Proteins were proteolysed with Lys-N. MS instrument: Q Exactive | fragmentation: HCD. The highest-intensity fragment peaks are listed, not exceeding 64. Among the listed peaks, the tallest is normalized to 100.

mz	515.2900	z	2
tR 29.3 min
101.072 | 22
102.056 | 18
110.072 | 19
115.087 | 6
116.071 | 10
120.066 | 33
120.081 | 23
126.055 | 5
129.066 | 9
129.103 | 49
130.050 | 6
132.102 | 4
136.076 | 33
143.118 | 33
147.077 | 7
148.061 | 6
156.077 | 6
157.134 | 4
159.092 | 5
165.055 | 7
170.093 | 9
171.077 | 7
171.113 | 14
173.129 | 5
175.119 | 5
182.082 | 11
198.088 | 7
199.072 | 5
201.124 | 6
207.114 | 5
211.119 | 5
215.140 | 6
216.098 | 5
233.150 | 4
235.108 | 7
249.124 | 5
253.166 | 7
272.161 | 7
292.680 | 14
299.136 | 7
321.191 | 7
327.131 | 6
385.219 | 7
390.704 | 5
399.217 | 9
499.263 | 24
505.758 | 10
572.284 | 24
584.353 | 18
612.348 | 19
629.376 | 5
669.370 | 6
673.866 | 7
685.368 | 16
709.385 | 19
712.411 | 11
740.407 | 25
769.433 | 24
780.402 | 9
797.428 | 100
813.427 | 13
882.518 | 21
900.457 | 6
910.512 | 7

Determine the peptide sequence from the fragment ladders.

Precursor: m/z 515.2900; charge: 2+; neutral mass: 1028.565 Da.

The b ions, taken from the N-terminus, build up from a proton (1.007):
b ion 385.219: +384.212 = a gap of unknown composition
b ion 499.263: +114.044 = N
b ion 612.348: +113.085 = L/I
b ion 740.407: +128.059 = Q
b ion 797.428: +57.021 = G
b ion 910.512: +113.084 = L/I
Between the last b ion and the whole peptide (MH+ - H2O): 101.05 = T

These steps get as far as (384.212 Da)NLQGLT, leaving the gaps open. Read L as L or I.

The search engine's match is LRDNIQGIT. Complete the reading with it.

The gap of 384.212 is LRD, calculated 384.212.
Whole peptide: calculated 1028.561 Da, measured 1028.565.

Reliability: 0.99
Marked peaks: y1+ = 120.07 | y2+ = 233.15 | b3+ = 385.22 | b4+ = 499.26 | b5+ = 612.35 | b6+ = 740.41 | b7+ = 797.43 | b7++ = 399.22 | b8+ = 910.51 | y1-H2O+ = 102.06 | y2-H2O+ = 215.14 | y3-H2O+ = 272.16 | b2-NH3+ = 253.17 | b7-NH3+ = 780.40 | b7-NH3++ = 390.70 | a5+ = 584.35 | a6+ = 712.41 | a7+ = 769.43 | a8+ = 882.52 | immonium Q = 101.07